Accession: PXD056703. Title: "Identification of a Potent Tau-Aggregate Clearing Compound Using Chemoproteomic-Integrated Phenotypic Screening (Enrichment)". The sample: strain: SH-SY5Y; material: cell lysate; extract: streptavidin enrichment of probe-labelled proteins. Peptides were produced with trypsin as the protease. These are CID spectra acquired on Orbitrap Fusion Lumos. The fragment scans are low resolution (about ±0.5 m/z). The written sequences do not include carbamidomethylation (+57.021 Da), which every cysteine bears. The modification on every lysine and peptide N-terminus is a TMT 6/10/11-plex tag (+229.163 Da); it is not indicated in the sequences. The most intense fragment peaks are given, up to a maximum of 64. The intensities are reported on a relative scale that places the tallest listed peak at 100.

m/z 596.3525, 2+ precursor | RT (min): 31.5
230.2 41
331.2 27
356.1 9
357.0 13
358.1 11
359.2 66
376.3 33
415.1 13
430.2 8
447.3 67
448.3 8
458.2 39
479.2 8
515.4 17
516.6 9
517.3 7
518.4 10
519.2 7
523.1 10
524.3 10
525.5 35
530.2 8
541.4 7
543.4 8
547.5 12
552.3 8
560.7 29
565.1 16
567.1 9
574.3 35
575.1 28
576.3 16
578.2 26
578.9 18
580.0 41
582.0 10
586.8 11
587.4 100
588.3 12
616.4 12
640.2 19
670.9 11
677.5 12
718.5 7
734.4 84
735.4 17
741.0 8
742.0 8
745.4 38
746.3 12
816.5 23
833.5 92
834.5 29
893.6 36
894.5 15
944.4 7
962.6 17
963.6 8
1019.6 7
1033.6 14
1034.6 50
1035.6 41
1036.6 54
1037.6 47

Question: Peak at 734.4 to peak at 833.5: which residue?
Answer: It works out to 99.1, which fits valine (V) (residue mass 99.1).

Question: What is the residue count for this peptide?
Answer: 7 amino acid residues.

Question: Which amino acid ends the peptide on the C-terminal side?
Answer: Residue: lysine (K).

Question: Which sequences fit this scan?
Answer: EVGTEAK, 99%

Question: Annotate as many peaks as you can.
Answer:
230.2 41 none
331.2 27 a_1
356.1 9 none
357.0 13 none
358.1 11 none
359.2 66 b_1
376.3 33 y_1
415.1 13 none
430.2 8 none
447.3 67 y_2
448.3 8 y_2 isotope
458.2 39 b_2
479.2 8 none
515.4 17 b_3
516.6 9 none
517.3 7 none
518.4 10 none
519.2 7 none
523.1 10 none
524.3 10 none
525.5 35 none
530.2 8 none
541.4 7 none
543.4 8 none
547.5 12 none
552.3 8 none
560.7 29 none
565.1 16 none
567.1 9 none
574.3 35 none
575.1 28 none
576.3 16 y_3
578.2 26 none
578.9 18 none
580.0 41 none
582.0 10 none
586.8 11 none
587.4 100 precursor-H2O^2
588.3 12 none
616.4 12 b_4
640.2 19 none
670.9 11 none
677.5 12 y_4
718.5 7 none
734.4 84 y_5
735.4 17 y_5 isotope
741.0 8 none
742.0 8 none
745.4 38 b_5
746.3 12 b_5 isotope
816.5 23 b_6
833.5 92 y_6
834.5 29 y_6 isotope
893.6 36 none
894.5 15 none
944.4 7 none
962.6 17 none
963.6 8 none
1019.6 7 none
1033.6 14 none
1034.6 50 none
1035.6 41 none
1036.6 54 none
1037.6 47 none

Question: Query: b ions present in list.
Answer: b1, b2, b3, b4, b5 and b6.